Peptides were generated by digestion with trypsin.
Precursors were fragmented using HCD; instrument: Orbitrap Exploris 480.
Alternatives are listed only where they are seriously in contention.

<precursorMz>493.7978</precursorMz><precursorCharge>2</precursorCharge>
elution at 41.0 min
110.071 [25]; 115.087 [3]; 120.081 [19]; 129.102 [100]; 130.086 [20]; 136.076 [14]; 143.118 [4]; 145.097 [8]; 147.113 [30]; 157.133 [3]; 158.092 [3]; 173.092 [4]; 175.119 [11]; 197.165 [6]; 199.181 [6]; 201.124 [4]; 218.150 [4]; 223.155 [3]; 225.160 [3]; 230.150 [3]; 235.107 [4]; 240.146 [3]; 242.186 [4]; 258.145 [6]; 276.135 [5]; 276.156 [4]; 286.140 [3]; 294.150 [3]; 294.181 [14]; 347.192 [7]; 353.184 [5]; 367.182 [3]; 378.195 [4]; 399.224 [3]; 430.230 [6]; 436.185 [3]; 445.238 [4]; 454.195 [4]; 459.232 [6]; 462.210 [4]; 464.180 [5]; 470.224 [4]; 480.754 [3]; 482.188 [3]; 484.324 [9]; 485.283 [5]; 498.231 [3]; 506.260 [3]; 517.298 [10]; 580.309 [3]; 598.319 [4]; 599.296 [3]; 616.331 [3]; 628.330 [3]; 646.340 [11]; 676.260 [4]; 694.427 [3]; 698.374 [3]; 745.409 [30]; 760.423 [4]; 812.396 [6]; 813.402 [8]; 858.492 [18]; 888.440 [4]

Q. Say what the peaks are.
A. y1-18 at 129.102; y1 at 147.113; y7 at 745.409; y1-17 at 130.086; y8 at 858.492; y6 at 646.340; y5 at 517.298; y3 at 347.192; y2-18 at 258.145; precursor-17(2+) at 485.283; y2 at 276.156; b2 at 242.186; internal LVEG at 399.224; b2-17 at 225.160; internal VEG at 286.140; y6-18 at 628.330

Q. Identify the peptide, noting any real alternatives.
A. KLVEGLAEK
Confidence: secure, 99%

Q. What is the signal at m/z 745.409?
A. The peak at m/z 745.409 is the ion y7, which here means the last 7 residues (VEGLAEK), charge 1+.

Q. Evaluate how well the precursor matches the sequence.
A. Against the calculated m/z of 493.7977, the error is +0.3 ppm.

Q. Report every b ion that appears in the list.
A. b2.

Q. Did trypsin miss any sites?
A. The sequence shows 1: after K1.